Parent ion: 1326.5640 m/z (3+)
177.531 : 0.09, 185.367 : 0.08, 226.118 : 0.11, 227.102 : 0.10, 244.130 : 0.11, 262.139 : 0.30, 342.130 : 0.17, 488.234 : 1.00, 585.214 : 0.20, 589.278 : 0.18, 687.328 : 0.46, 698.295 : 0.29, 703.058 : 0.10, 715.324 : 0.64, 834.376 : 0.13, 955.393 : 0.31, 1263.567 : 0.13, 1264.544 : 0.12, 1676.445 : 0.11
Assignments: 262.139 y2 +DK, 488.234 y4 +PE, 589.278 y5 +T, 834.376 y8 +GTS, 244.130 b2 +KD, 715.324 b6, 226.118 b2-H2O, 227.102 b2-NH3, 342.130 b3-NH3, 585.214 b5-NH3, 698.295 b6-NH3, 687.328 a6
Possible identities: {"KDDENIPMETEETHLEETTESQQNGEEGTSTPEDK": 0.60}
Neutral mass: 3976.670 Da

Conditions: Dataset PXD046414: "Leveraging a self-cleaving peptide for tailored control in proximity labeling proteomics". Taxonomy: Homo sapiens. Experimental condition: material: cells; extract: streptavidin pull-down of biotinylated proteins. Protein digestion was performed with trypsin. Recorded on Q Exactive HF. The software merged each recognised isotope cluster into one peak at charge 1.